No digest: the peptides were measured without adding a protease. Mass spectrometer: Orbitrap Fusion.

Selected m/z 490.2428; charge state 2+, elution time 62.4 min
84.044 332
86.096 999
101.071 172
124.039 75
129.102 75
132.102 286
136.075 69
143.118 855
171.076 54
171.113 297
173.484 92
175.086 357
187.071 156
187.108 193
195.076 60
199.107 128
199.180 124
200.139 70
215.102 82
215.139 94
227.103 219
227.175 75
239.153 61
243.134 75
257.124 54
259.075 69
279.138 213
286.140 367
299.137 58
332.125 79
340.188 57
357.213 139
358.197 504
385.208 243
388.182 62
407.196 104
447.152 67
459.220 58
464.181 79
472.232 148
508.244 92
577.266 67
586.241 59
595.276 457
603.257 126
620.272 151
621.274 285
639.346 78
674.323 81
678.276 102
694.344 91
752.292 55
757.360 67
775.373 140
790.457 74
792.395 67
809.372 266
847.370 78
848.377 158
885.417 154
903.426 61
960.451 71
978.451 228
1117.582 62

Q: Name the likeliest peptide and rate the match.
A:
  GIDVSTQM(ox)L | 99%

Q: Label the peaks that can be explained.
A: imm L/I = 86.096 | a2 = 143.118 | y5 = 595.276 | b3 = 286.140 | imm Q-NH3 = 84.044 | b2 = 171.113 | y1 = 132.102 | y7 = 809.372 | b4 = 385.208 | y2 = 279.138 | internal VS = 187.108 | imm Q = 101.071 | b8 = 848.377 | a4 = 357.213 | y3 = 407.196 | y2-CH4SO = 215.139 | y4 = 508.244 | y6 = 694.344 | internal DV = 215.102 | internal STQM(ox) = 464.181 | y5-H2O = 577.266

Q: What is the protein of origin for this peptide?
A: COP9 signalosome complex subunit 5 (COPS5, Q92905), residues 149 to 157.

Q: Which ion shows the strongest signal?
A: Peak m/z 86.096 -> imm L/I: the immonium ion of leucine or isoleucine.

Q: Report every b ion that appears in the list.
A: b2, b3, b4 and b8.

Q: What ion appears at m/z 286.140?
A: At m/z 286.140: b3, corresponding to the first 3 residues (GID), charge 1+.